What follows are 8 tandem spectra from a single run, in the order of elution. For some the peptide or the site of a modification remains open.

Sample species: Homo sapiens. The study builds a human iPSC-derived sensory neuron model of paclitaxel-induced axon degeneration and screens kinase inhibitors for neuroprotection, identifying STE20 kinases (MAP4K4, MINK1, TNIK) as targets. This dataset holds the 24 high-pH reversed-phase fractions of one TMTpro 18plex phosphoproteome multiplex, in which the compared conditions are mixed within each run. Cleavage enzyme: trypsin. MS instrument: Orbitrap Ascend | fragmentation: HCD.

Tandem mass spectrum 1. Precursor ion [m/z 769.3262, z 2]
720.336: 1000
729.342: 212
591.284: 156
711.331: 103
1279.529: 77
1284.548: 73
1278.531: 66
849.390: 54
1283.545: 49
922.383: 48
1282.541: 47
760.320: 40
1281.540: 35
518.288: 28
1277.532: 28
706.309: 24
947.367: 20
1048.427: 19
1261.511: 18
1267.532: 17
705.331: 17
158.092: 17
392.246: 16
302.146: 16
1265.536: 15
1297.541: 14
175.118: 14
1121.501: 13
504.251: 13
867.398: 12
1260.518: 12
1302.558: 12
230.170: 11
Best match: (+304.21)-SGS(+79.97)SEDSGGASGR
Match confidence: 95%
Modifications: a TMTpro tag on the N-terminus and phosphorylation on S3
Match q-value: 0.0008
Species: Homo sapiens
Measured neutral mass: 1536.638 Da
Residues whose order the peaks leave open: G2-S3, S4-E5, G8-G12
Fragment matches: y1-NH3+ (158.09), y1+ (175.12), y3-NH3+ (302.15), b1+ (392.25), y6+ (504.25), b3-H3PO4+ (518.29), y7+ (591.28), y8+ (706.31), precursor-H3PO4++ (720.34), precursor-H2O++ (760.32), b6-H3PO4+ (849.39), y10+ (922.38), b6+ (947.37), y12-H3PO4+ (1048.43), b10-H3PO4+ (1121.50)

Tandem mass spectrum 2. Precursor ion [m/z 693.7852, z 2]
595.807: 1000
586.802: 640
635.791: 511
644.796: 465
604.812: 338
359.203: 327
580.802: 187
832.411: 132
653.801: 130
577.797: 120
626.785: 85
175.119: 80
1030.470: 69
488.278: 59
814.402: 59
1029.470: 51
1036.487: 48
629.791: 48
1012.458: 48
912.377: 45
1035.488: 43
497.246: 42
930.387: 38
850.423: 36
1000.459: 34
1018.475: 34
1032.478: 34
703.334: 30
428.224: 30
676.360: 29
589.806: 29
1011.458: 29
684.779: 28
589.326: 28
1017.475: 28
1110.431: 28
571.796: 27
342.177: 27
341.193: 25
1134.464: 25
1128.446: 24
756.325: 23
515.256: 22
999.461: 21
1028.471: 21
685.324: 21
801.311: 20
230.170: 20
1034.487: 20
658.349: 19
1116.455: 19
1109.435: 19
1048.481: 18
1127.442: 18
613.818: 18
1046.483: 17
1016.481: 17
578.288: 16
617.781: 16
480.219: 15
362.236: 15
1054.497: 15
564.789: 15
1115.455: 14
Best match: (+304.21)-GGS(+79.97)TSSS(+79.97)PSR
Match confidence: 95%
Modifications: a TMTpro tag on the N-terminus, phosphorylation on S3 and phosphorylation on S7
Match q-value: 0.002
Species: Homo sapiens
Measured neutral mass: 1385.556 Da
Residues whose order the peaks leave open: G2-S3, T4-S7, P8-S9
Fragment matches: y1+ (175.12), y3-H2O+ (341.19), y3-NH3+ (342.18), y3+ (359.20), b1+ (362.24), y4-H3PO4+ (428.22), b3-H3PO4+ (488.28), y5-H3PO4+ (515.26), b4-H3PO4+ (589.33), precursor-H3PO4++ (644.80), b5-H3PO4+ (676.36), precursor-H2O++ (684.78), y7-H3PO4+ (703.33), b5-H2O+ (756.33), y7+ (801.31), b7-H3PO4+ (930.39)

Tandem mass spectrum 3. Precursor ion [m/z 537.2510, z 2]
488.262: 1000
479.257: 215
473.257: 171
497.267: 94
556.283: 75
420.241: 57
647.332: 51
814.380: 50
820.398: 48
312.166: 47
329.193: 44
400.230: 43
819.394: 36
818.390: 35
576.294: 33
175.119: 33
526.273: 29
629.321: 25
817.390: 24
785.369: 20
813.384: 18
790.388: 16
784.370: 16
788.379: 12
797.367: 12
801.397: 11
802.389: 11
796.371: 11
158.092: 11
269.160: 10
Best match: (+304.21)-DSS(+79.97)APGR
Match confidence: 65%
Not ruled out: (+304.21)-DS(+79.97)SAPGR (prob. 35%)
The doubt is over which residue is modified.
Species: Homo sapiens
Measured neutral mass: 1072.487 Da
Fragment matches, taking the likeliest candidate: y1-NH3+ (158.09), y1+ (175.12), y3-NH3+ (312.17), y3+ (329.19), y4+ (400.23), b1+ (420.24), precursor-H3PO4++ (488.26), y6-H3PO4+ (556.28), b3-H3PO4+ (576.29), b4-H3PO4+ (647.33), b6-H3PO4+ (801.40)

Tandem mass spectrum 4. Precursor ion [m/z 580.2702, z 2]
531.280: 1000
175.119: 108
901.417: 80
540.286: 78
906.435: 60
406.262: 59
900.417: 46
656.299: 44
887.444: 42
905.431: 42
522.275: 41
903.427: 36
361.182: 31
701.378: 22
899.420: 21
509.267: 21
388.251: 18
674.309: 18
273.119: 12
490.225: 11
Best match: (+304.21)-TPS(+79.97)EADR
Match confidence: 55%
Not ruled out: (+304.21)-T(+79.97)PSEADR (prob. 40%)
The doubt is over which residue is modified.
Species: Homo sapiens
Measured neutral mass: 1158.526 Da
Fragment matches, taking the likeliest candidate: y1+ (175.12), y2-NH3+ (273.12), y3+ (361.18), b1+ (406.26), y4+ (490.23), precursor-H3PO4++ (531.28), y6-H3PO4+ (656.30), b4-H3PO4+ (701.38), b6-H3PO4+ (887.44)

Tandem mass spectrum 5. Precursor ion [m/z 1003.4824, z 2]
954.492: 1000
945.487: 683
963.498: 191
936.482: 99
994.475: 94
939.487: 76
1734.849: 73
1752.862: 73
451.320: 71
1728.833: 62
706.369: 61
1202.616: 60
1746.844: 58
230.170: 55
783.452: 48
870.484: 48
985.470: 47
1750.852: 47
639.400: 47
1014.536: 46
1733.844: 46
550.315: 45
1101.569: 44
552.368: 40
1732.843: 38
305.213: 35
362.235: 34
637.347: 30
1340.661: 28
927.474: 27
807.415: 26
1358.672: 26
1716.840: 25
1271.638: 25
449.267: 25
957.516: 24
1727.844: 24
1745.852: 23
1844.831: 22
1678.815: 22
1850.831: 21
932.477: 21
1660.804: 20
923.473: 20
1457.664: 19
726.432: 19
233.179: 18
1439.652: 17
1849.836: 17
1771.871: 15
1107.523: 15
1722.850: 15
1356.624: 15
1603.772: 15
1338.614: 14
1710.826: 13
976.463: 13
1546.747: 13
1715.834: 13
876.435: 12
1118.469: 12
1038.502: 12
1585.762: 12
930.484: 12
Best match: (+304.21)-GSTSS(+79.97)TSGSSGSSTK(+304.21)
Match confidence: 95%
Modifications: a TMTpro tag on the N-terminus, phosphorylation on S5 and a TMTpro tag on K15
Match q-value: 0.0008
Species: Homo sapiens
Measured neutral mass: 2004.950 Da
Residues whose order the peaks leave open: none
Fragment matches: cleaved tag (305.21), b1+ (362.24), b2+ (449.27), y1+ (451.32), b3+ (550.32), y2+ (552.37), b4+ (637.35), y3+ (639.40), b5-H3PO4+ (706.37), y4+ (726.43), y5+ (783.45), b6-H3PO4+ (807.42), y6+ (870.48), precursor-H3PO4++ (954.49), y7+ (957.52), precursor-H2O++ (994.48), y8+ (1014.54), b9-H3PO4+ (1038.50), y9+ (1101.57), b9-H2O+ (1118.47), y10+ (1202.62), y11-H3PO4+ (1271.64), b13-H3PO4+ (1356.62), y12-H3PO4+ (1358.67), b14-H3PO4+ (1457.66), y14-H3PO4+ (1546.75)

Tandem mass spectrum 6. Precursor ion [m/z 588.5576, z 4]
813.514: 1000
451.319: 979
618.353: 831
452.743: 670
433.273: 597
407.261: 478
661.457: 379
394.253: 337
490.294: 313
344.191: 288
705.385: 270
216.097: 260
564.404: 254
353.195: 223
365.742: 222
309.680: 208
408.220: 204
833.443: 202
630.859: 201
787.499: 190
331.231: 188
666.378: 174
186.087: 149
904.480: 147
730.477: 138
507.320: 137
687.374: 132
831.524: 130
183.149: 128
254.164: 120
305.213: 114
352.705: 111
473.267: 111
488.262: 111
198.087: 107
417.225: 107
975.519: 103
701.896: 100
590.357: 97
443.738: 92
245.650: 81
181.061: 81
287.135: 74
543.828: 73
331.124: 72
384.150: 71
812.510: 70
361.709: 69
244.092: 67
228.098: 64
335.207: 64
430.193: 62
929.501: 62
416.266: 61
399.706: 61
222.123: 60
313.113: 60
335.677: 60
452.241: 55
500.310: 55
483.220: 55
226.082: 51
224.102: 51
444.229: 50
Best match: (+304.21)-QGQSQAASSSSVTS(+79.97)PIK(+304.21)
Match confidence: 99%
Modifications: a TMTpro tag on the N-terminus, phosphorylation on S14 and a TMTpro tag on K17
Species: Homo sapiens
Measured neutral mass: 2350.201 Da
Residues whose order the peaks leave open: S8-V12, T13-S14
Fragment matches: internal GQ (186.09), internal QS-H2O (198.09), internal QS (216.10), internal SQA (287.14), cleaved tag (305.21), y3++ (331.23), y4-H3PO4++ (365.74), y5-H3PO4++ (416.27), b1+ (433.27), y1+ (451.32), b2-NH3+ (473.27), b2+ (490.29), y2+ (564.40), a3+ (590.36), b3+ (618.35), y3+ (661.46), b4-H2O+ (687.37), b4+ (705.39), y4-H3PO4+ (730.48), y5-H3PO4+ (831.52), b5+ (833.44), b6+ (904.48), y5+ (929.50), b7+ (975.52)

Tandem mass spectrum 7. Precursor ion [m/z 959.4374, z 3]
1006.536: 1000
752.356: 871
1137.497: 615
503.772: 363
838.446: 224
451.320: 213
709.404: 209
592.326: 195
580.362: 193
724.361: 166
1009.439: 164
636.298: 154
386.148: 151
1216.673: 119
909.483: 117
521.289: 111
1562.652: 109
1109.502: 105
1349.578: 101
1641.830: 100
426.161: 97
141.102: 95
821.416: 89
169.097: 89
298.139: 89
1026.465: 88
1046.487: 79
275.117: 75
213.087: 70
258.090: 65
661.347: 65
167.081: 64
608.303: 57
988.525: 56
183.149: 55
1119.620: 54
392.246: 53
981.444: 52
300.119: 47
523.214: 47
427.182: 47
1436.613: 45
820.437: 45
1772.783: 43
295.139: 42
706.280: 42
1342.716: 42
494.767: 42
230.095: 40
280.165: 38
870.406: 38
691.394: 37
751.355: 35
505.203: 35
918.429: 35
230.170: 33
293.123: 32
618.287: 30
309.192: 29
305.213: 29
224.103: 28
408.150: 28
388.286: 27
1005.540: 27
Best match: (+304.21)-SEAC(+57.02)PC(+57.02)QPDSGS(+79.97)PLPAEEEK(+304.21)
Match confidence: 98%
Modifications: a TMTpro tag on the N-terminus, carbamidomethylation on C4, carbamidomethylation on C6, phosphorylation on S12 and a TMTpro tag on K20
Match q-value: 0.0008
Species: Homo sapiens
Measured neutral mass: 2875.290 Da
Residues whose order the peaks leave open: P5-C6, P8-D9, G11-S12
Fragment matches: internal PA-CO (141.10), internal PA (169.10), internal PD (213.09), internal C(+57.02)P-CO (230.10), internal C(+57.02)P (258.09), internal PAE (298.14), internal PDS (300.12), cleaved tag (305.21), internal PC(+57.02)Q (386.15), b1+ (392.25), internal PAEE (427.18), y1+ (451.32), y6-H2O++ (494.77), y6++ (503.77), b2+ (521.29), y2+ (580.36), b3+ (592.33), y3-H2O+ (691.39), y3+ (709.40), a4+ (724.36), b4+ (752.36), y4-H2O+ (820.44), y4-NH3+ (821.42), y4+ (838.45), y13++ (870.41), y5+ (909.48), a6+ (981.44), y6-H2O+ (988.53), y6+ (1006.54), b6+ (1009.44), a7+ (1109.50), y7+ (1119.62), b7+ (1137.50), y8+ (1216.67), y10-H3PO4+ (1342.72), b9+ (1349.58), b10+ (1436.61), b12-H3PO4+ (1562.65), y13-H3PO4+ (1641.83), b14-H3PO4+ (1772.78)

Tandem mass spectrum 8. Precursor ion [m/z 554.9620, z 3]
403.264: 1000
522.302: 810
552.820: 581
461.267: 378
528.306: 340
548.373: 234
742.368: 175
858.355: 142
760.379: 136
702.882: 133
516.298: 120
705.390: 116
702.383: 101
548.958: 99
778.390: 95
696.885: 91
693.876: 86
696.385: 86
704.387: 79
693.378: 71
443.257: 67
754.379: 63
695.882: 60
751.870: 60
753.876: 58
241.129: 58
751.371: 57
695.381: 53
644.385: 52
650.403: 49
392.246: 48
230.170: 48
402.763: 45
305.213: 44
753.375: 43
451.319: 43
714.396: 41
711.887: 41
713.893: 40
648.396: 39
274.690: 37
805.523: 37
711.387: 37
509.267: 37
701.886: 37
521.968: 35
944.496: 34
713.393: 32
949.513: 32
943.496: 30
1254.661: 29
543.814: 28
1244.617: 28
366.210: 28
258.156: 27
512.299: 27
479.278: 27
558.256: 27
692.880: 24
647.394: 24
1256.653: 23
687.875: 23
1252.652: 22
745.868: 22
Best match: (+304.21)-SS(+79.97)PSDTRPK(+304.21)
Match confidence: 80%
Not ruled out: (+304.21)-SSPS(+79.97)DTRPK(+304.21) (prob. 15%)
The doubt is over which residue is modified.
Species: Homo sapiens
Measured neutral mass: 1661.864 Da
Fragment matches, taking the likeliest candidate: internal TR (258.16), y2++ (274.69), cleaved tag (305.21), b1+ (392.25), y4++ (403.26), y1+ (451.32), b2-H3PO4+ (461.27), b7-H3PO4++ (509.27), precursor-H3PO4+++ (522.30), y7-H2O++ (543.81), y2+ (548.37), precursor-H2O+++ (548.96), y7++ (552.82), b7++ (558.26), b5-H3PO4+ (760.38), y4+ (805.52), b5+ (858.36)